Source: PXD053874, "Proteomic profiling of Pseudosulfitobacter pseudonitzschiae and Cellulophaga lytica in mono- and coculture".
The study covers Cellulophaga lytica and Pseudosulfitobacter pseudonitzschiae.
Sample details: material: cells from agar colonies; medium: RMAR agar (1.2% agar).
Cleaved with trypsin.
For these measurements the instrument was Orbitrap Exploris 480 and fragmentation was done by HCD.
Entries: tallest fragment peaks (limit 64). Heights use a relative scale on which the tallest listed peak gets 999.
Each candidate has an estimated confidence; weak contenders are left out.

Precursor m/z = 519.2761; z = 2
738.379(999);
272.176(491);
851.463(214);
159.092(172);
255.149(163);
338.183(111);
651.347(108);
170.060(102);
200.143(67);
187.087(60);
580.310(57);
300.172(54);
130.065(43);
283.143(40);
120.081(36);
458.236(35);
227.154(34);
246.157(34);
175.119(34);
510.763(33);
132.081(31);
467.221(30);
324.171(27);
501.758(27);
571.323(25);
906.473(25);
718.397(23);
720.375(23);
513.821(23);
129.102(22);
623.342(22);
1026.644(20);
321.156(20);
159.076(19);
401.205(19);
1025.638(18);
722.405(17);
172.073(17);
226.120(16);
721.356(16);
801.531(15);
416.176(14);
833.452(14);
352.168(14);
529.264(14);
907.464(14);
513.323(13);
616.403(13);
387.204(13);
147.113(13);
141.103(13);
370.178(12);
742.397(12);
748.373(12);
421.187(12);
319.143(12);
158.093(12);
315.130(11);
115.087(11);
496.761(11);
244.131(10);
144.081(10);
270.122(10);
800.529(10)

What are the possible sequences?
WISALEYR
Match confidence: confident
Competing matches: none found

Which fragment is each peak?
175.119 y1, 338.183 y2, 467.221 y3, 580.310 y4, 651.347 y5, 738.379 y6, 851.463 y7, 300.172 b2, 387.204 b3, 458.236 b4, 571.323 b5, 158.093 y1-17, 321.156 y2-17, 720.375 y6-18, 721.356 y6-17, 833.452 y7-18, 272.176 a2, 510.763 precursor-17^2+, 401.205 internal SALE, 159.092 W immonium
Another precursor seems to contribute: TGEQIPQALIDKIK (3+), giving 147.113 y1, 159.076 b2, 416.176 b4, 529.264 b5, 616.403 y5, 800.529 y7, 1025.638 y9